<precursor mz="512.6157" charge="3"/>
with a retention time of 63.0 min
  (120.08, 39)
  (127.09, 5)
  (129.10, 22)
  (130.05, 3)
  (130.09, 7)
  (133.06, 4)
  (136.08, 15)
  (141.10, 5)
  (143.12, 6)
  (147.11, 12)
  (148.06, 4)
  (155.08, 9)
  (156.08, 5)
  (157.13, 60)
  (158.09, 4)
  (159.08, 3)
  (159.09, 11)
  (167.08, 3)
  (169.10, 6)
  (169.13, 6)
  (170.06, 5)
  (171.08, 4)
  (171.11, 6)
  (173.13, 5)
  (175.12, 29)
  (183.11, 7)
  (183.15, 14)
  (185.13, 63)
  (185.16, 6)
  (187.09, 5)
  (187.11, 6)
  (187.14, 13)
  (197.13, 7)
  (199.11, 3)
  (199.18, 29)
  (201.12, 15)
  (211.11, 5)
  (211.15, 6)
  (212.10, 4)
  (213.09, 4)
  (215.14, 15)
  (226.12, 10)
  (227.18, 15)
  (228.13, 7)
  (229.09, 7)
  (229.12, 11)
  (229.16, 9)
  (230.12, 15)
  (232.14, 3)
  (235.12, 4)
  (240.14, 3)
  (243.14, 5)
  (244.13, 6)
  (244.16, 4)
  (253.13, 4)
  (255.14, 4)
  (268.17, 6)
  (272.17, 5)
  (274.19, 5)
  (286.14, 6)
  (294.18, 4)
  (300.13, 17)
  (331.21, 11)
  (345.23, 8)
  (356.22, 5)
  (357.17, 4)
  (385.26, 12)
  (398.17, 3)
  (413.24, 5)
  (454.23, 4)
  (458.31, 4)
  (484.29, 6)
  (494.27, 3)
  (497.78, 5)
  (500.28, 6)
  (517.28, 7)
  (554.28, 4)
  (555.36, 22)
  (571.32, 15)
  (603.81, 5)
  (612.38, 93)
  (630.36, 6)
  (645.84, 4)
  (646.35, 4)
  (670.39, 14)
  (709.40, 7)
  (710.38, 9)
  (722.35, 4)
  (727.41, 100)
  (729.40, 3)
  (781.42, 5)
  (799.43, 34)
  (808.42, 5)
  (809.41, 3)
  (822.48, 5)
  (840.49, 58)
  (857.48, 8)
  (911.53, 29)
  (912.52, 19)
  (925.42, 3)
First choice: VQQSVHNLLADVGR
Confidence in the match: 90%
PTMs: none; Precursor mass error: +2.4 ppm; Bonds covered: 8 of 13; Precursor neutral mass: 1534.825 Da
Matched peaks: 175.12 y1 | 331.21 y3 | 857.48 y8 | 228.13 b2 | 517.28 y5 | 630.36 y6 | 211.11 b2-NH3 | 497.78 y9²⁺ | 158.09 y1-NH3 | 645.84 y12-H2O²⁺ | 232.14 y2

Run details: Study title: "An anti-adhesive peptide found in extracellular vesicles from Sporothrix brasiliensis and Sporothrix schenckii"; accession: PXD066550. The sample derives from Sporothrix sp. The peptides come from proteins digested with trypsin. Instrument: Orbitrap Exploris 480, HCD.